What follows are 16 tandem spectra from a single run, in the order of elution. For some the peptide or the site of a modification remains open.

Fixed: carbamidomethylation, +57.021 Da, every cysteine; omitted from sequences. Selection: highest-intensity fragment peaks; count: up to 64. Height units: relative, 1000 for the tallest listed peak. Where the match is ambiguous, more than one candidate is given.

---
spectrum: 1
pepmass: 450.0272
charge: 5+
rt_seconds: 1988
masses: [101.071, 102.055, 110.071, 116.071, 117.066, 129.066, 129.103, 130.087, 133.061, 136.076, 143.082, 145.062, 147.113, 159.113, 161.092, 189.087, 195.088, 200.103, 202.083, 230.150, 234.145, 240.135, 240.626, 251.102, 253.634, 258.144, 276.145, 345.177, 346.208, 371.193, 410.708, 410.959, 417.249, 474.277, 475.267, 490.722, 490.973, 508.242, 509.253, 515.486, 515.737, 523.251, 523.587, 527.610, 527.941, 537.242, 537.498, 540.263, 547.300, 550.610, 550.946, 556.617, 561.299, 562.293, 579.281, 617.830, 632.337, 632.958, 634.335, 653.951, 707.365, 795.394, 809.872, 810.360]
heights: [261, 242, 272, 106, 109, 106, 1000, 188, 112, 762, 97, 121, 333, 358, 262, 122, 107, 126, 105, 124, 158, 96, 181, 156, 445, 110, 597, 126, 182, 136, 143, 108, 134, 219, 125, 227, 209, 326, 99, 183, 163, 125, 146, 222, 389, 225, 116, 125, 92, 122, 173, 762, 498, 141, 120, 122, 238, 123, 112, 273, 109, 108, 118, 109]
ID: TKDYASGGAQKTKDYASGAAQK, 99%
Molecular formula: C95H152N28O35
Precursor mass error: +0.9 ppm
Fragment annotation: 101.071: imm. Q, 129.103: y1-18, 130.087: y1-17, 136.076: imm. Y, 147.113: y1, 200.103: internal GAA, 202.083: internal SGG, 230.150: b2, 258.144: y2-17, 345.177: b3, 346.208: y3, 417.249: y4, 508.242: b4, 527.610: y16^3, 527.941: y16^3+i, 556.617: y17^3, 561.299: y6, 579.281: b5, 632.337: y7, 634.335: y12^2, 795.394: y8

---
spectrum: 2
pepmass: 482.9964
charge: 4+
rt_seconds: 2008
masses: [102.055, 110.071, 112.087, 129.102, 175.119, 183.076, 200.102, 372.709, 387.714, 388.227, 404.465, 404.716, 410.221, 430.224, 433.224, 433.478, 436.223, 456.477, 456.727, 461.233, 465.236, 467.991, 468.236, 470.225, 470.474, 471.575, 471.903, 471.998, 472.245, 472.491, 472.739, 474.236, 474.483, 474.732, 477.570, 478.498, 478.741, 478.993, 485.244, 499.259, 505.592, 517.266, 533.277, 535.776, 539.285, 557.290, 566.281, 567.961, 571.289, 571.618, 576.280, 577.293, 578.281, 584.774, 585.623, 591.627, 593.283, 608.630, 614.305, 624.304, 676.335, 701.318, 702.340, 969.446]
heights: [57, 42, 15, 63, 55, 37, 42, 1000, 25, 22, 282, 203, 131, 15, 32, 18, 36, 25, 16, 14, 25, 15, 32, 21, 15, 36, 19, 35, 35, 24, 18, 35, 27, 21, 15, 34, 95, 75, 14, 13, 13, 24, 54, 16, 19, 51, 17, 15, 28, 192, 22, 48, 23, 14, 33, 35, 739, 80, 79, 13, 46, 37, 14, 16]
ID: AQDTREAAARDAREAAAR, 90%
Molecular formula: C75H129N31O29
Precursor mass error: -0.4 ppm
Fragment annotation: 102.055: imm. E, 112.087: imm. R-17, 175.119: y1, 183.076: b2-17, 200.102: b2, 372.709: y7^2, 388.227: y4, 404.465: y15^4, 404.716: y15^4+i, 410.221: y12^3, 430.224: y8^2, 433.224: y16^4, 433.478: y16^4+i, 465.236: y17^4, 471.575: b13^3, 478.498: p-18^4, 478.741: p-17^4, 478.993: p-17^4+i, 499.259: y5-18, 517.266: y5, 535.776: b10^2, 577.293: y16^3, 584.774: b11-17^2, 585.623: b17^3, 593.283: b11^2, 701.318: b6

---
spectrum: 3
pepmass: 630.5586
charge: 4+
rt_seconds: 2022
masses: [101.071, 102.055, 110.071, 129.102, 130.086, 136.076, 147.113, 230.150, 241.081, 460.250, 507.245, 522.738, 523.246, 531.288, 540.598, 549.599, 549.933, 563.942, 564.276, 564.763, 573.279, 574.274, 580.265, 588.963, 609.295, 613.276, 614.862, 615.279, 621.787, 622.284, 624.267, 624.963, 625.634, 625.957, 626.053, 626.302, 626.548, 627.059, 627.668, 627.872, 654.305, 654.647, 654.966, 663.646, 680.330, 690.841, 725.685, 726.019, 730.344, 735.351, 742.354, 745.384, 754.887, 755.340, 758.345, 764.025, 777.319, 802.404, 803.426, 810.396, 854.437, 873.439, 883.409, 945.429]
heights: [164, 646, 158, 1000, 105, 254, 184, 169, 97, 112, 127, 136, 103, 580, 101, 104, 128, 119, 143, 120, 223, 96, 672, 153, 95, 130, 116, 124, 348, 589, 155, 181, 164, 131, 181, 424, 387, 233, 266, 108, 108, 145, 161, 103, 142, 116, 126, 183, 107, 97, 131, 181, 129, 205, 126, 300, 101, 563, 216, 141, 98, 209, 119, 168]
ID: TKDHASDGAQKSKEYAGDVAQNAK, 99%
Molecular formula: C104H167N33O40
Precursor mass error: +0.2 ppm
Fragment annotation: 101.071: imm. Q, 102.055: imm. E, 110.071: imm. H, 129.102: y1-18, 130.086: y1-17, 136.076: imm. Y, 147.113: y1, 230.150: b2, 460.250: y4, 531.288: y5, 549.599: b15^3, 549.933: b15^3+i, 573.279: b16^3, 574.274: y11-18^2, 588.963: y17^3, 626.053: p-18^4, 626.302: p-17^4, 626.548: p-17^4+i, 663.646: b19^3, 690.841: y13^2, 725.685: y21^3, 726.019: y21^3+i, 742.354: b14^2, 745.384: y7, 754.887: y14^2, 755.340: b7, 764.025: y22^3, 802.404: y8, 810.396: y15-17^2, 854.437: y16^2, 873.439: y9, 945.429: b18^2

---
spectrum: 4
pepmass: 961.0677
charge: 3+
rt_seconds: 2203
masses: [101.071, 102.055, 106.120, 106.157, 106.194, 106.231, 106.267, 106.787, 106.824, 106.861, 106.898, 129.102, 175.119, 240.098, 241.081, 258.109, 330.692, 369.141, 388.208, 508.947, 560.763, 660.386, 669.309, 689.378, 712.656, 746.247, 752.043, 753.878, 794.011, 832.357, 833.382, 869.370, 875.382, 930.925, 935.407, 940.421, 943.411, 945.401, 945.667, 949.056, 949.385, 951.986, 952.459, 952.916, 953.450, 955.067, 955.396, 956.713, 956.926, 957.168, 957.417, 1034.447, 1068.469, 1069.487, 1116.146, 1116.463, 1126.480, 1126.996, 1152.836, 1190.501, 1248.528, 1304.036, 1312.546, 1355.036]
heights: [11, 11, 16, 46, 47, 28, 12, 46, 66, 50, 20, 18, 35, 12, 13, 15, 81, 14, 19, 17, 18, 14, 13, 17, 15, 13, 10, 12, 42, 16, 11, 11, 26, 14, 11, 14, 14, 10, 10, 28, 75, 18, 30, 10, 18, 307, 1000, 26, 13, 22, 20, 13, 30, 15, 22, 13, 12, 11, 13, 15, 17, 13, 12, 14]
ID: QEEDEDEEQQRESEESEDSELRR, 90%
Molecular formula: C110H173N35O56
Precursor mass error: +1.6 ppm
Fragment annotation: 101.071: a1, 102.055: imm. E, 175.119: y1, 240.098: b2-18, 241.081: b2-17, 258.109: b2, 330.692: y5^2, 369.141: b3-18, 388.208: y6^2, 560.763: y9^2, 660.386: y5, 746.247: b6, 930.925: y15-17^2, 955.067: p-18^3, 955.396: p-17^3, 1068.469: y17^2, 1190.501: y19^2, 1304.036: y21-17^2, 1312.546: y21^2

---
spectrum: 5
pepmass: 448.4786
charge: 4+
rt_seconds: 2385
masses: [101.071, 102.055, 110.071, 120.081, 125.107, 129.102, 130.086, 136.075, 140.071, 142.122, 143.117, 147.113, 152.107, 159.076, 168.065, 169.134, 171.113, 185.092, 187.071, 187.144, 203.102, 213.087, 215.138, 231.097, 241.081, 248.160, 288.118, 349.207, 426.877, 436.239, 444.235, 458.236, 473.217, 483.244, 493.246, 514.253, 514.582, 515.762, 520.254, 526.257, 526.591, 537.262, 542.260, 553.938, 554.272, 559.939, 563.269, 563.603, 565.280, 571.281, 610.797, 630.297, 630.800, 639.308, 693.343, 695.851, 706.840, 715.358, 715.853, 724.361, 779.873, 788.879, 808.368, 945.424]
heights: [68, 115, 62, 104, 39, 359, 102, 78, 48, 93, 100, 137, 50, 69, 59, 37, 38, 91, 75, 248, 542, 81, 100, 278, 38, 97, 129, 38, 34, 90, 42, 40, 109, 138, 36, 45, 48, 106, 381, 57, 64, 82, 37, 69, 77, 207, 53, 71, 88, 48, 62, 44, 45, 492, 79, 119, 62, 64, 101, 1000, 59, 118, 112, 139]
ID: LTEGLGFKHDQESTTK, 99%
Molecular formula: C77H123N21O28
Precursor mass error: +0.4 ppm
Fragment annotation: 101.071: imm. Q, 102.055: imm. E, 110.071: imm. H, 120.081: imm. F, 129.102: y1-18, 130.086: y1-17, 143.117: internal GL-28, 147.113: y1, 159.076: internal EG-28, 171.113: internal GL, 185.092: internal TT-18, 187.071: internal EG, 187.144: a2, 203.102: internal TT, 213.087: internal TE-18, 215.138: b2, 231.097: internal TE, 248.160: y2, 288.118: internal TEG, 349.207: y3, 436.239: y4, 473.217: y8^2, 483.244: y13^3, 526.257: y14^3, 526.591: y14^3+i, 537.262: y9^2, 559.939: y15^3, 565.280: y5, 610.797: y10^2, 630.297: y11-18^2, 630.800: y11-17^2, 639.308: y11^2, 693.343: y6, 695.851: y12^2, 715.358: y13-18^2, 715.853: y13-17^2, 724.361: y13^2, 779.873: y14-18^2, 788.879: y14^2, 808.368: y7, 945.424: y8

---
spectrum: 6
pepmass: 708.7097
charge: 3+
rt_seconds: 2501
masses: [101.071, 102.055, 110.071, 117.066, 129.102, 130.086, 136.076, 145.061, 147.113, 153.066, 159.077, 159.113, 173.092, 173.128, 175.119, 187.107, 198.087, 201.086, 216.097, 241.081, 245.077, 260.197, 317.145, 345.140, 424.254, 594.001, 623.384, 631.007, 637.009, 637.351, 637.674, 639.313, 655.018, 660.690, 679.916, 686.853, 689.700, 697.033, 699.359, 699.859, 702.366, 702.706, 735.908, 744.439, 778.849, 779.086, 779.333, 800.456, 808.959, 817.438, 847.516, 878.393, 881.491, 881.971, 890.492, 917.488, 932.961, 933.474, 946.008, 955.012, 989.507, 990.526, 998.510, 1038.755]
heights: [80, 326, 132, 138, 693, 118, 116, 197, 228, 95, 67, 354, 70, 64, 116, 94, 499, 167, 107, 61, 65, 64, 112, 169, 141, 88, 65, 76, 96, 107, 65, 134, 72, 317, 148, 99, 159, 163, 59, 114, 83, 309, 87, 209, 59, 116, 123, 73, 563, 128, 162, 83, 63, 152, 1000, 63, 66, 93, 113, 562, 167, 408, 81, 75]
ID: GSAEYEELRKNPQKAYLK, 99%
Molecular formula: C94H150N26O30
Precursor mass error: +2.9 ppm
Fragment annotation: 101.071: imm. Q, 102.055: imm. E, 117.066: a2, 129.102: y1-18, 130.086: y1-17, 136.076: imm. Y, 145.061: b2, 147.113: y1, 159.077: internal SA, 173.092: internal AE-28, 198.087: b3-18, 201.086: internal AE, 216.097: b3, 260.197: y2, 317.145: a4, 345.140: b4, 424.254: y7^2, 637.009: y15^3, 639.313: b11^2, 660.690: y16^3, 679.916: y11^2, 689.700: y17^3, 702.706: p-18^3, 744.439: y12^2, 808.959: y13^2, 881.491: y14-18^2, 881.971: y14-17^2, 890.492: y14^2, 932.961: b16^2, 946.008: y15-18^2, 955.012: y15^2, 989.507: b17^2, 990.526: y16^2

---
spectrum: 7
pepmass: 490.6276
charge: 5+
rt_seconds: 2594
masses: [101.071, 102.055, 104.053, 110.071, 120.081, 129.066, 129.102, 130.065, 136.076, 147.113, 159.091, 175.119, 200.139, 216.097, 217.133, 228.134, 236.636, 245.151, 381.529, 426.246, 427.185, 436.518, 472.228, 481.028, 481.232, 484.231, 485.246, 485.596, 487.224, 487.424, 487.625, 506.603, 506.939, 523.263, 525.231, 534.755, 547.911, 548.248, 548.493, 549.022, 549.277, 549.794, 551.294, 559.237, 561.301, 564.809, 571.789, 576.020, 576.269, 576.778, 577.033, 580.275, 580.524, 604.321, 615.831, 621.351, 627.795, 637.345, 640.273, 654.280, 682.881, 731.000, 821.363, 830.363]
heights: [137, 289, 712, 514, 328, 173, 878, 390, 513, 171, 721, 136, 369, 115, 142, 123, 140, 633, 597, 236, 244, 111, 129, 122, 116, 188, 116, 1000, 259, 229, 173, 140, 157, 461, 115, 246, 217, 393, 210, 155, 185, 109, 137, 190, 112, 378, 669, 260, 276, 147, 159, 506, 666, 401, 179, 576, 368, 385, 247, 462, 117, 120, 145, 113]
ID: MKKEQYSCDHPPASWDWRK, 90%
Molecular formula: C108H157N31O31S2
Precursor mass error: -3.5 ppm
Fragment annotation: 101.071: imm. Q, 102.055: imm. E, 104.053: imm. M, 110.071: imm. H, 129.102: y1-18, 136.076: imm. Y, 147.113: y1, 159.091: imm. W, 236.636: y3-17^2, 245.151: y3^2, 381.529: y9^3, 436.518: b10^3, 487.224: p-17^5, 487.424: p-17^5+i, 487.625: p-17^5+2i, 523.263: y8^2, 547.911: y13^3, 548.248: y13^3+i, 571.789: y9^2, 604.321: y4, 654.280: b10^2, 821.363: y13^2, 830.363: b14^2

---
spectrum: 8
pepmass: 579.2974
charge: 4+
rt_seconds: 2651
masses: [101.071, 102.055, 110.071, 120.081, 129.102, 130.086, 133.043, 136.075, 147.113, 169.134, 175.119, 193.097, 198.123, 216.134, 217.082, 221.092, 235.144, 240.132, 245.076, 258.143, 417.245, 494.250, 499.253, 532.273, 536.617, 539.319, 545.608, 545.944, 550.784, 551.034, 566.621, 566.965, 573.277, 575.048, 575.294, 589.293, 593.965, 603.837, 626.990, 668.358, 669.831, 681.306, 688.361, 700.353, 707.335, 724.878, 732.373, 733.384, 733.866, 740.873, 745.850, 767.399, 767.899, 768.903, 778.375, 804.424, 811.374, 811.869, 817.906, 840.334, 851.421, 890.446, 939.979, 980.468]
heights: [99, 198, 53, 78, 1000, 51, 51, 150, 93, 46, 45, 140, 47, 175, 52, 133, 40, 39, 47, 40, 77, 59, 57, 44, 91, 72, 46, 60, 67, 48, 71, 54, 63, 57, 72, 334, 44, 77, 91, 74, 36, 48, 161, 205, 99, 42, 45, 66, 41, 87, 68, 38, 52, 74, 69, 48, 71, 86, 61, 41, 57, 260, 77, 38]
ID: SKGYVGDAAQKTKEYVGDAAQK, 99%
Molecular formula: C100H160N28O35
Precursor mass error: +0.2 ppm
Fragment annotation: 101.071: imm. Q, 102.055: imm. E, 129.102: y1-18, 130.086: y1-17, 136.075: imm. Y, 147.113: y1, 193.097: internal GY-28, 198.123: b2-18, 216.134: b2, 221.092: internal GY, 258.143: y2-17, 417.245: y4, 532.273: y5, 536.617: y15^3, 589.293: y6, 593.965: y17^3, 626.990: y18^3, 688.361: y7, 700.353: y20^3, 707.335: b7, 724.878: y13-17^2, 732.373: b14^2, 733.384: y13^2, 768.903: y14^2, 778.375: b8, 804.424: y15^2, 851.421: y8, 890.446: y17^2, 939.979: y18^2, 980.468: y9

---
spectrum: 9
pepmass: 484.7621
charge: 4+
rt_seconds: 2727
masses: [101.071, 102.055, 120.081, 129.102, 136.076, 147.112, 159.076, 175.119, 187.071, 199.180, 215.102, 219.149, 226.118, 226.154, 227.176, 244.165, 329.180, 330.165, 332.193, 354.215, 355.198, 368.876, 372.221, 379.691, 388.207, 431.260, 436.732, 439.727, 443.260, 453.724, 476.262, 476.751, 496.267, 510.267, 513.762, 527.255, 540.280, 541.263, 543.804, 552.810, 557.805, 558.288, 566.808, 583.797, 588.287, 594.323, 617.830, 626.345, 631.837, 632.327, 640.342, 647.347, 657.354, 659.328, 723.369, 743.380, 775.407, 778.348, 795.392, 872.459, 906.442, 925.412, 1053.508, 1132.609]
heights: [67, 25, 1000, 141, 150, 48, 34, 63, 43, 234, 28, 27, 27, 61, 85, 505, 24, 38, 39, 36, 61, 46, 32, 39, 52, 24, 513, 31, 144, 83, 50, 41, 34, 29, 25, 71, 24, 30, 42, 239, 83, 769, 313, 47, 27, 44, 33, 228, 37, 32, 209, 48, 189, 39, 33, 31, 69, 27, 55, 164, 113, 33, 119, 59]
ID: LLKNQRESYFVDAQPK, 99%
Molecular formula: C87H138N24O26
Precursor mass error: -1.1 ppm
Fragment annotation: 101.071: imm. Q, 102.055: imm. E, 120.081: imm. F, 129.102: y1-18, 136.076: imm. Y, 147.112: y1, 159.076: internal DA-28, 187.071: internal DA, 199.180: a2, 215.102: internal VD, 226.118: internal QP, 226.154: b4-18^2, 227.176: b2, 244.165: y2, 329.180: y6^2, 354.215: y3-18, 355.198: y3-17, 372.221: y3, 443.260: y4, 540.280: y5-18, 541.263: y5-17, 557.805: b9-18^2, 558.288: y5, 566.808: b9^2, 640.342: b10^2, 657.354: y6, 1132.609: b9
Looks chimeric with: HHLAEAAEYVGQK, 3+, precursor 484.91. Ions: 332.193: y3, 388.207: b3, 431.260: y4, 588.287: b5, 594.323: y5, 659.328: b6, 723.369: y6

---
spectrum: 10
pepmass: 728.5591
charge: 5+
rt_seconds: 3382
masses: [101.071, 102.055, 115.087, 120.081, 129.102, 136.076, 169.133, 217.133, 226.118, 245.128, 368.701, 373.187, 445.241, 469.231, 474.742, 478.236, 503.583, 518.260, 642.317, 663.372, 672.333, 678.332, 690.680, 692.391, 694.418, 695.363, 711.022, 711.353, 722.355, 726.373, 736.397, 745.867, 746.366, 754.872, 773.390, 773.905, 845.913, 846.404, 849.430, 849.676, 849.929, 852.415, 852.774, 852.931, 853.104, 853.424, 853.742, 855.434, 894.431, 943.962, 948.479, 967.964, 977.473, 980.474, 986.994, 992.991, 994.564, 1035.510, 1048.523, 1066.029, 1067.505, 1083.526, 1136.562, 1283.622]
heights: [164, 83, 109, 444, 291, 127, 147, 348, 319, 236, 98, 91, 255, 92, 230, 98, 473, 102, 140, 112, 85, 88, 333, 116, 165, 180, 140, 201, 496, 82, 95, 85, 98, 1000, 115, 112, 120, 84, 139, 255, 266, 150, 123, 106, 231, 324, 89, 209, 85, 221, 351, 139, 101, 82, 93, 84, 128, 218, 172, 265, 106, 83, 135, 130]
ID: FPPQQQQTQPGKEHAMTPVPQFTSPDYKPSNK, 90%
Molecular formula: C162H244N44O50S
Precursor mass error: -0.9 ppm
Fragment annotation: 101.071: imm. Q, 102.055: imm. E, 120.081: imm. F, 129.102: y1-18, 136.076: imm. Y, 217.133: a2, 226.118: internal PQ, 245.128: b2, 368.701: y6^2, 373.187: internal PQF, 445.241: y4, 474.742: y8^2, 503.583: y13^3, 518.260: y9^2, 642.317: y11^2, 711.022: b19^3, 711.353: b19^3+i, 736.397: y6, 745.867: y13-18^2, 746.366: y13-17^2, 754.872: y13^2, 852.931: y15^2, 948.479: y8, 967.964: b17^2, 1035.510: y9, 1066.029: b19^2, 1083.526: b9, 1136.562: y10, 1283.622: y11

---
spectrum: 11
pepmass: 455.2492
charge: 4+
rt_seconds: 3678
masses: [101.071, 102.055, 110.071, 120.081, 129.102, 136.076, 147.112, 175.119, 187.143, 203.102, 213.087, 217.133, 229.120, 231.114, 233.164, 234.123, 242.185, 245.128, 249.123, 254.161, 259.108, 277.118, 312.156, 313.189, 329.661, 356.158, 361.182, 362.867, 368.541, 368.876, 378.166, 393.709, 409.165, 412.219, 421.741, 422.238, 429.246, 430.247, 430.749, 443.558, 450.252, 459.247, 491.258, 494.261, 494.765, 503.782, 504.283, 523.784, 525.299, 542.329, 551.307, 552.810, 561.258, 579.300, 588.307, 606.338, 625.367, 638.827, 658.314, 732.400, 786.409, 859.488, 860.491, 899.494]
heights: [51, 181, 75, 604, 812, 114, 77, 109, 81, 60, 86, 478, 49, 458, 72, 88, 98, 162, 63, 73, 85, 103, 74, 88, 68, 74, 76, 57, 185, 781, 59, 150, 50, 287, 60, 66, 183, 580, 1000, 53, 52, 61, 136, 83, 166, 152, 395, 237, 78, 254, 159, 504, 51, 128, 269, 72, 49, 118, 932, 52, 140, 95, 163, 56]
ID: KSVNITEFLKPAEGER, 99%
Molecular formula: C80H132N22O26
Precursor mass error: -0.3 ppm
Fragment annotation: 102.055: imm. E, 120.081: imm. F, 175.119: y1, 313.189: b6-18^2, 329.661: y6^2, 361.182: y3, 378.166: internal TEF, 393.709: y7^2, 412.219: b4-17, 429.246: b4, 450.252: y8^2, 523.784: y9^2, 525.299: b5-17, 542.329: b5, 561.258: y5, 579.300: y10-18^2, 588.307: y10^2, 625.367: b6-18, 638.827: y11^2, 658.314: y6, 786.409: y7, 899.494: y8

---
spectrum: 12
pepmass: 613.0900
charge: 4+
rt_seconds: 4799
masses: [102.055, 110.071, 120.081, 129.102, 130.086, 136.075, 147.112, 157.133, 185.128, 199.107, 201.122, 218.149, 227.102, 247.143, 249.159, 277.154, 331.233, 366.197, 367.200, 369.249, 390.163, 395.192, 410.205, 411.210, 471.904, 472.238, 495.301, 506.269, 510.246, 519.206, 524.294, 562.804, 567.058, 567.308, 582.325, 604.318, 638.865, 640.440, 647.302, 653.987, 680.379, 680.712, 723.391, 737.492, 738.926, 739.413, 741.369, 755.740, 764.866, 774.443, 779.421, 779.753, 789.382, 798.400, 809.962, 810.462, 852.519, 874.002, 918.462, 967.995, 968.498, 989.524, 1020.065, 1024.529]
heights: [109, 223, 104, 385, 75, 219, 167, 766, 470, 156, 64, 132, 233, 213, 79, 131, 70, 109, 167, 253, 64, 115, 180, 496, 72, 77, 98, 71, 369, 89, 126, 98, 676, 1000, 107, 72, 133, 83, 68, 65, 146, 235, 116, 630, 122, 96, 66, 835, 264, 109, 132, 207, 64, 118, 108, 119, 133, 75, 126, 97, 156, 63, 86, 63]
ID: LAPEYEKAASILSSHDPPIVLAK, 99%
Molecular formula: C112H181N27O34
Precursor mass error: +1.8 ppm
Fragment annotation: 102.055: imm. E, 110.071: imm. H, 129.102: y1-18, 130.086: y1-17, 136.075: imm. Y, 147.112: y1, 157.133: a2, 185.128: b2, 199.107: internal PE-28, 201.122: y2-17, 218.149: y2, 227.102: internal PE, 331.233: y3, 369.249: y7^2, 390.163: internal PEY, 519.206: internal PEYE, 567.058: y21^4, 567.308: y21^4+i, 582.325: y11^2, 638.865: y12^2, 640.440: y6, 647.302: internal PEYEK, 680.379: y19^3, 680.712: y19^3+i, 723.391: y20^3, 737.492: y7, 738.926: y14^2, 755.740: y21^3, 774.443: y15^2, 779.421: y22^3, 779.753: y22^3+i, 809.962: y16^2, 810.462: y16^2+i, 852.519: y8, 874.002: y17^2, 1020.065: y19^2

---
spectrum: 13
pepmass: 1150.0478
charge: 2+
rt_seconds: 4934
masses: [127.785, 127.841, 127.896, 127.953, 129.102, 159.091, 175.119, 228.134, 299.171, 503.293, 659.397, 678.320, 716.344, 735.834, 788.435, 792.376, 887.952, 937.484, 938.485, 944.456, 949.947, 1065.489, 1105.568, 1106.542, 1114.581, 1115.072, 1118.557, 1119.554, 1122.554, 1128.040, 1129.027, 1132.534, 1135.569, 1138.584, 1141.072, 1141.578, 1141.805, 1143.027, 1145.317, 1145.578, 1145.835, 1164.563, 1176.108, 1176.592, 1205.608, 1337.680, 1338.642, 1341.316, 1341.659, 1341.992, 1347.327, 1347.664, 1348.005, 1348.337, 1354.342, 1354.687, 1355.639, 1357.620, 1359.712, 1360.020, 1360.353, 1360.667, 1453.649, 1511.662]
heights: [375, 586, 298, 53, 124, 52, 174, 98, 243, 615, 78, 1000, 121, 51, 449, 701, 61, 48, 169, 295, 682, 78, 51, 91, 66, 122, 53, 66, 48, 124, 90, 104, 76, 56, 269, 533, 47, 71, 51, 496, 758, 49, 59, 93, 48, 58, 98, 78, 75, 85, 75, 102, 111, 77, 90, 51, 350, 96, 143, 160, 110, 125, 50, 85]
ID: ITADSLDLDGYTMDEALGSRR, 90%
Molecular formula: C95H155N27O37S
Precursor mass error: +0.5 ppm
Fragment annotation: 175.119: y1, 659.397: y6, 678.320: y12^2, 716.344: b7, 735.834: y13^2, 788.435: y7, 792.376: y14^2, 944.456: b9, 949.947: y17^2, 1355.639: y12, 1453.649: y13-17, 1511.662: b14

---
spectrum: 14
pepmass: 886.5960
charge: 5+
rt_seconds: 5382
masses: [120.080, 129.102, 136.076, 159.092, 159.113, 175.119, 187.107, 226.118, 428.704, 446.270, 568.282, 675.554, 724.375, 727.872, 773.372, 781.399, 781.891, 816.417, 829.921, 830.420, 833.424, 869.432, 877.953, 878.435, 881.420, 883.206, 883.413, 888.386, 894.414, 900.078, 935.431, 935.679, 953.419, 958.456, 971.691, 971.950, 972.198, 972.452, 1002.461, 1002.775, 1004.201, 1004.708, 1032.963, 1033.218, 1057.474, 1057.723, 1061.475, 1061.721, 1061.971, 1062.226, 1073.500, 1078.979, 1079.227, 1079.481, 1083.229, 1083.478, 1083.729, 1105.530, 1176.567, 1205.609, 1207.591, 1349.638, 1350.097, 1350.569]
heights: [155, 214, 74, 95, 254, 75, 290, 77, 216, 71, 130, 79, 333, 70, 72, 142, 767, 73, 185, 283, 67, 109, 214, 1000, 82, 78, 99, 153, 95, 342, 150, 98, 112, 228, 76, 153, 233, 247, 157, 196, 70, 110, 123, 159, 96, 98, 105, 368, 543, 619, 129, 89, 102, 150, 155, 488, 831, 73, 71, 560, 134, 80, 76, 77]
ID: VSDDEFNNYKLVFCPQQAEDDKCGDIGISIDHDDGTRR, 60%
Fragment annotation: 120.080: imm. F, 136.076: imm. Y, 159.113: a2, 175.119: y1, 187.107: b2, 428.704: y7^2, 727.872: y13^2, 883.206: p-17^5, 883.413: p-17^5+i, 900.078: y24^3, 953.419: y25^3

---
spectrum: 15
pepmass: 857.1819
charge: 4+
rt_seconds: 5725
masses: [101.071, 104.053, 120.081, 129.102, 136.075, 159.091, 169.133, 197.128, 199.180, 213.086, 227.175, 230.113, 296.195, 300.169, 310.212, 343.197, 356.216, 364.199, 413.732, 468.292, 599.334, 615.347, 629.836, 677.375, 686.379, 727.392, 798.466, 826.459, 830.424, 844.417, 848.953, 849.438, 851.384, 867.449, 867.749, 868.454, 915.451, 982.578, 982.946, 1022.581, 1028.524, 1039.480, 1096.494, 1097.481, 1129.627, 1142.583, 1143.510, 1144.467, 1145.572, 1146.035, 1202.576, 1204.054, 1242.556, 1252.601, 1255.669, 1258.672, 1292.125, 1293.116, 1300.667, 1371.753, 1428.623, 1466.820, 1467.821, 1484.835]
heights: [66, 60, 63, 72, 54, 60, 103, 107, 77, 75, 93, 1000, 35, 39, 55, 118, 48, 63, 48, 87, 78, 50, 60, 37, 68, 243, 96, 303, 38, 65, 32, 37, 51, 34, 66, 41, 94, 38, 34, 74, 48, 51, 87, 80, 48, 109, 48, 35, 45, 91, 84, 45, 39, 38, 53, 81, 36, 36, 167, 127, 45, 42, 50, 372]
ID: RTPLMQVPVLVDLNGNHLWVNCEQQYSSK, 90%
Molecular formula: C150H237N43O45S2
Precursor mass error: -1.0 ppm
Fragment annotation: 101.071: imm. Q, 104.053: imm. M, 129.102: y1-18, 136.075: imm. Y, 159.091: imm. W, 296.195: internal VPV, 300.169: b5^2, 310.212: internal PVL, 364.199: b6^2, 413.732: b7^2, 468.292: b4, 599.334: b5, 727.392: b6, 798.466: a7, 826.459: b7, 851.384: y7-18, 1022.581: b9, 1096.494: y18^2, 1146.035: y19^2, 1202.576: y20^2, 1242.556: y10, 1292.125: y22-17^2, 1428.623: y11

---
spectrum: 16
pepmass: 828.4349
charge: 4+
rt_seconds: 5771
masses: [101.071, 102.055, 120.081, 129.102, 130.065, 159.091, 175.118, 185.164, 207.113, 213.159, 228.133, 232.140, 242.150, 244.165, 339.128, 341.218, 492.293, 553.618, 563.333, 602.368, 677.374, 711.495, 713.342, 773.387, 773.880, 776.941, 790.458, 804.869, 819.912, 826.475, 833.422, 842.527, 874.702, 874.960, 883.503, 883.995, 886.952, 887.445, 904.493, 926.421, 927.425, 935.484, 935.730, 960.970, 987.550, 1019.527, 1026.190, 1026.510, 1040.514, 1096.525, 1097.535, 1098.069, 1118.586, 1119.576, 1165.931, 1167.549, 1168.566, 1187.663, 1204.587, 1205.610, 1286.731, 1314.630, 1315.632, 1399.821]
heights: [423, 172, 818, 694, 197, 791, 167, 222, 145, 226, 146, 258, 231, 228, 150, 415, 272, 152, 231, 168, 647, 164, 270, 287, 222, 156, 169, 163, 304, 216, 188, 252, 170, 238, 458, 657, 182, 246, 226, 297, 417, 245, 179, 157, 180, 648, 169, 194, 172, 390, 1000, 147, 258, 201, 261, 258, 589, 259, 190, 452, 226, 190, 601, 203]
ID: IKGTVVLMPKNELEVNPDGSAVDNLNAFLGR, 90%
Molecular formula: C145H240N40O46S
Precursor mass error: -8.6 ppm
Fragment annotation: 102.055: imm. E, 120.081: imm. F, 175.118: y1, 232.140: y2, 492.293: y4, 563.333: y5, 677.374: y6, 773.387: y15^2, 776.941: b14^2, 790.458: y7, 826.475: b15^2, 842.527: b8, 883.503: b16^2, 904.493: y8, 1019.527: y9, 1118.586: y10

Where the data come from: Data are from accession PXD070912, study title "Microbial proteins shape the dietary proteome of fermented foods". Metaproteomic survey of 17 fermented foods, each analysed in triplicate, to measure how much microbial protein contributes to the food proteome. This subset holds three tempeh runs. Experimental condition: material: tempeh; extract: SDS lysate, S-Trap tryptic peptides. The peptides result from digestion with trypsin. Acquired on Orbitrap Exploris 480 with HCD.